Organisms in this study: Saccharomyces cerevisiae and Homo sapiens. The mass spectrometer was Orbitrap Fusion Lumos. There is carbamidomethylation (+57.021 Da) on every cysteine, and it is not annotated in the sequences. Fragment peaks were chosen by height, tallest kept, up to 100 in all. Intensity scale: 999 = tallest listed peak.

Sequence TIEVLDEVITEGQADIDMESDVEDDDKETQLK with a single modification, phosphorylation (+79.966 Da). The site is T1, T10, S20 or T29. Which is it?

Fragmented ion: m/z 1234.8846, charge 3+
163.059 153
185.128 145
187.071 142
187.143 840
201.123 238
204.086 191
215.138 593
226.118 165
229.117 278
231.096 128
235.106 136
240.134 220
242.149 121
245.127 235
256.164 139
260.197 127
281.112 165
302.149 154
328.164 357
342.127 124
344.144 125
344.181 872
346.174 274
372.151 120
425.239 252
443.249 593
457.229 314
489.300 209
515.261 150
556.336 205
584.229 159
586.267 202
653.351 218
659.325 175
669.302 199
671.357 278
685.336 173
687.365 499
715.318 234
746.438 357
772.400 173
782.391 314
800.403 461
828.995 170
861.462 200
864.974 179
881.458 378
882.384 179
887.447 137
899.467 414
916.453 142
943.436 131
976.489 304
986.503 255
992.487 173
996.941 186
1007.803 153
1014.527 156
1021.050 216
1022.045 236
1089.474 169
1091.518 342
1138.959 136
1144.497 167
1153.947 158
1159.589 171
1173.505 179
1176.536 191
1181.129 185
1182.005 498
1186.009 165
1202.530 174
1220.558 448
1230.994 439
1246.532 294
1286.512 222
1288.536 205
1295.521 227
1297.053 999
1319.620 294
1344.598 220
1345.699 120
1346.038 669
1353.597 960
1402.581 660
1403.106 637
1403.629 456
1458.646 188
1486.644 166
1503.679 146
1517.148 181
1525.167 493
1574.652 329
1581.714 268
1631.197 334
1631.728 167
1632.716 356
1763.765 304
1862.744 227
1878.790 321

Ion evidence (y6 at 746.438, y9 at 1091.518 and y10 at 1220.558) fits S20, not T29. The ions y21^2+ at 1230.994 and y22^2+ at 1295.521 fit S20 and not T10. Placement on S20 fits b3 at 344.181, y23^2+ at 1346.038 and y24^2+ at 1402.581; placement on T1 does not. The modification is on S20: TIEVLDEVITEGQADIDMES(+79.97)DVEDDDKETQLK.

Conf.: 99%
Interpreted peaks: 187.071 [int(EG)], 187.143 [a2], 201.123 [int(EV-CO)], 215.138 [b2], 229.117 [int(EV)], 231.096 [int(TE)], 242.149 [int(QL)], 260.197 [y2], 344.144 [int(DEV)], 344.181 [b3], 372.151 [int(GQAD)], 425.239 [b4-H2O], 443.249 [b4], 457.229 [int(EVLD)], 489.300 [y4], 556.336 [b5], 653.351 [b6-H2O], 671.357 [b6], 746.438 [y6], 772.400 [a7], 782.391 [b7-H2O], 800.403 [b7], 861.462 [y7], 881.458 [b8-H2O], 882.384 [y15-H3PO4^2+], 899.467 [b8], 976.489 [y8], 1089.474 [y19-H3PO4^2+], 1091.518 [y9], 1182.005 [y21-H3PO4^2+], 1220.558 [y10], 1230.994 [y21^2+], 1246.532 [y22-H3PO4^2+], 1286.512 [y22-H2O^2+], 1295.521 [y22^2+], 1297.053 [y23-H3PO4^2+], 1319.620 [y11], 1346.038 [y23^2+], 1353.597 [y24-H3PO4^2+], 1402.581 [y24^2+], 1503.679 [y13-H3PO4], 1525.167 [y27-H3PO4^2+], 1581.714 [y28-H3PO4^2+], 1632.716 [y14-H3PO4], 1763.765 [y15-H3PO4], 1878.790 [y16-H3PO4]